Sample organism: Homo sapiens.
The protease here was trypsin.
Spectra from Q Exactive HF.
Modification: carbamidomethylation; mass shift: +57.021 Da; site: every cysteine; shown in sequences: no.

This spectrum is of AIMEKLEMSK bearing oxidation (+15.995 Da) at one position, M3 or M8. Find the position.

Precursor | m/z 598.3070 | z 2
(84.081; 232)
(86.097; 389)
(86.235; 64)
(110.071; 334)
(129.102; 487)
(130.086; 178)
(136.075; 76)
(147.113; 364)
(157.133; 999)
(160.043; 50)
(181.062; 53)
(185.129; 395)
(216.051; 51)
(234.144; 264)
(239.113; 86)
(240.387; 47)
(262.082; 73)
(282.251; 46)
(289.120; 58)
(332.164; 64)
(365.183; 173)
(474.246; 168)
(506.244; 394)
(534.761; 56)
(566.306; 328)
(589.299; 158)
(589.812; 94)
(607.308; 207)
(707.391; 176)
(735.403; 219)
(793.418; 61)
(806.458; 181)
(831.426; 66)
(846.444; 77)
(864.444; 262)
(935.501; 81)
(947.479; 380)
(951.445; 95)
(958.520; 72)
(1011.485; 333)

The modification is placed on M3, which gives AIM(ox)EKLEMSK. M3 accounts for y5 at 607.308, y6 at 735.403 and y7 at 864.444, which M8 cannot do.

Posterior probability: 99%
Peak identities: {"a2": 157.133, "y1-H2O": 129.102, "b2": 185.129, "y8 2+": 506.244, "imm L/I": 86.097, "y8-CH4SO": 947.479, "y1": 147.113, "y8": 1011.485, "prec-CH4SO 2+": 566.306, "y2": 234.144, "y7": 864.444, "imm K-NH3": 84.081, "y6": 735.403, "y5": 607.308, "y1-NH3": 130.086, "y3": 365.183, "y8-CH4SO 2+": 474.246, "b5": 589.299, "y7-H2O": 846.444, "b7": 831.426, "b3": 332.164}